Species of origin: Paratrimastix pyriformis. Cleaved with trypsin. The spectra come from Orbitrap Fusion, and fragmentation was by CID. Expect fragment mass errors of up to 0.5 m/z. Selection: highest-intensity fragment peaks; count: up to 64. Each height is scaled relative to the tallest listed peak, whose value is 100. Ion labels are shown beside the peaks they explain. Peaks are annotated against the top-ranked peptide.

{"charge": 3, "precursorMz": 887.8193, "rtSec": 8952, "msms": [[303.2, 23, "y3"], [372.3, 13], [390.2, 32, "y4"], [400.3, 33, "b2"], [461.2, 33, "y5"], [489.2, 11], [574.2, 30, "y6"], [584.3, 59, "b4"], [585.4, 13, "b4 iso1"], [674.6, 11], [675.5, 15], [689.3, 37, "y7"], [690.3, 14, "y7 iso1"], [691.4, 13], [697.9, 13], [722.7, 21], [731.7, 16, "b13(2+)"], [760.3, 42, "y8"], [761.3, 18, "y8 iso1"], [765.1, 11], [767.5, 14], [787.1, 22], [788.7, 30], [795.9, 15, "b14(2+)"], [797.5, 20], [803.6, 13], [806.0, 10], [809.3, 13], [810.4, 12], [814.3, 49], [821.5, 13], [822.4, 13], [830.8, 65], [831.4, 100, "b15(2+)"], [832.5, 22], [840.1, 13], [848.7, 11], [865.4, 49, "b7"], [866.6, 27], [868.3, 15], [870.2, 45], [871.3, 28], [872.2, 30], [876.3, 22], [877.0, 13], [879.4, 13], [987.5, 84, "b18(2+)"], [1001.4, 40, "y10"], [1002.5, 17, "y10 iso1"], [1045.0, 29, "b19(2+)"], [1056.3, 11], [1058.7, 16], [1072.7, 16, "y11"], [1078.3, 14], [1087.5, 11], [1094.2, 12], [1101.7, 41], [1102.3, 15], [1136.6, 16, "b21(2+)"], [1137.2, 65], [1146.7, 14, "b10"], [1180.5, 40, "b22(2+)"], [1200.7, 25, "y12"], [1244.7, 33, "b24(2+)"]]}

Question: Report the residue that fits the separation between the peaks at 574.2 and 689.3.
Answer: Peak-to-peak difference 115.1; matches aspartate (D), residue mass 115.0.

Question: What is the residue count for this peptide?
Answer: 25 residues.

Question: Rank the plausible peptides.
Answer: [TMT6plex]-GLPSPPSPALSDIQALQADLASGAR
ID confidence: 99%

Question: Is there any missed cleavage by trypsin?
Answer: None present.

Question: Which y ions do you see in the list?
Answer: y3, y4, y5, y6, y7, y8, y10, y11 and y12.

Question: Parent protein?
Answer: GTP cyclohydrolase (PAPYR_2625, A0ABQ8UTU7), residues 906 to 930.

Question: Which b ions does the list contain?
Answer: b2, b4, b7, b10, b13, b14, b15, b18, b19, b21, b22 and b24.